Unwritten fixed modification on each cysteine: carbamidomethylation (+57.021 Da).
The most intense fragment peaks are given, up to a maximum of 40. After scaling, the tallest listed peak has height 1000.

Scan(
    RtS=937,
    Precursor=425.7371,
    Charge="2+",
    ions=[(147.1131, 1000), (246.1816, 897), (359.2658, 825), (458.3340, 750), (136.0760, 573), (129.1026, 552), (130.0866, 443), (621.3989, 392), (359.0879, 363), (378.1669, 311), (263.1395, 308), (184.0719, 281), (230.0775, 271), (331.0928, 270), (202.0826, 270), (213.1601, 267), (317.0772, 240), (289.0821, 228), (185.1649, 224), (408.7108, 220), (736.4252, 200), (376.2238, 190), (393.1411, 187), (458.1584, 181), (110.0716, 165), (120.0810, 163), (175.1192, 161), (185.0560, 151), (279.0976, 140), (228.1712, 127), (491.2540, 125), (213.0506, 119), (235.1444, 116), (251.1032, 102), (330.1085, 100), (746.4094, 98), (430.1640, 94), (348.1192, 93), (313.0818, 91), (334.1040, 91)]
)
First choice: NDYVIVK (confidence 99%)
Modified residues: none | Bond coverage: 6 of 6 | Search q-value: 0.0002 | Protein: histidine kinase (VC_1084, Q9KT21) | Residues: 24-30 | Residues the ladder does not order: none
Peak identities: 147.11: y1, 246.18: y2, 359.27: y3, 458.33: y4, 621.40: y5, 736.43: y6, 230.08: b2, 393.14: b3, 129.10: y1-H2O, 130.09: y1-NH3, 228.17: y2-H2O, 213.05: b2-NH3, 202.08: a2, 185.16: internal-VI-CO, 213.16: internal-VI, 235.14: internal-YV-CO, 251.10: internal-DY-CO, 263.14: internal-YV, 279.10: internal-DY, 376.22: internal-YVI, 378.17: internal-DYV, 491.25: internal-DYVI, 136.08: imm. Y

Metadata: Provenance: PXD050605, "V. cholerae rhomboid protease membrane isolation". Sample origin: Vibrio cholerae O1 biovar El Tor str. N16961. Conditions of this sample: strain: N16961; material: membrane fraction; fraction: gel band 10. Peptides were generated by digestion with trypsin. Tandem mass spectra were obtained on Orbitrap Fusion Lumos.